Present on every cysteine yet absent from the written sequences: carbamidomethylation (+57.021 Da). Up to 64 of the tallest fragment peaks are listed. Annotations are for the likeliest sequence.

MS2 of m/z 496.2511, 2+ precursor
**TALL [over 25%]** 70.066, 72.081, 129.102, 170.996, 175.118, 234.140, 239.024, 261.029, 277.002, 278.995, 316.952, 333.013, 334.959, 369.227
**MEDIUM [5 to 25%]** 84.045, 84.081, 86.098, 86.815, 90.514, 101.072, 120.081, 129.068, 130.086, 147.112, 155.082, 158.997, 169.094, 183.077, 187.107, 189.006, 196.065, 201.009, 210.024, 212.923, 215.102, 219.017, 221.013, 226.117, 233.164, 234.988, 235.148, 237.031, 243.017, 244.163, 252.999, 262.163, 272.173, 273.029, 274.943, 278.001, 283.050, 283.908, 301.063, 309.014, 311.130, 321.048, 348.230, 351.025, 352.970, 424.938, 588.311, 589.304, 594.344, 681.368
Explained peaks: y1 +R (175.118) | y2 +P (272.173) | y3 +P (369.227) | y5 +PQ (594.344) | y6 +S (681.368) | b2 +(pyro)-QA (183.077) | b3 +Q (311.130) | a1 (84.045) | a2 (155.082) | imm(P) (70.066) | imm(Q) (101.072)
Leading candidate: (pyro)-QAQSPQPPR
Posterior probability: 90%
Chemical formula: C42H66N14O14
Error: -0.7 ppm
Matched intensity: 16%
Bond coverage: 6 of 8
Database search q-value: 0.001
Species: Mus musculus
Precursor neutral mass: 990.488 Da

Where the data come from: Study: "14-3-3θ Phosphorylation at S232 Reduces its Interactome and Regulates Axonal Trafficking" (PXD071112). Species: Mus musculus. Sample conditions: material: cerebral cortex; genotype: 14-3-3θ S232D knock-in; sex: female; time: 3 months of age; extract: anti-14-3-3θ immunoprecipitation. Protease for the digest: trypsin. MS/MS on LTQ Orbitrap Velos, fragmentation by HCD.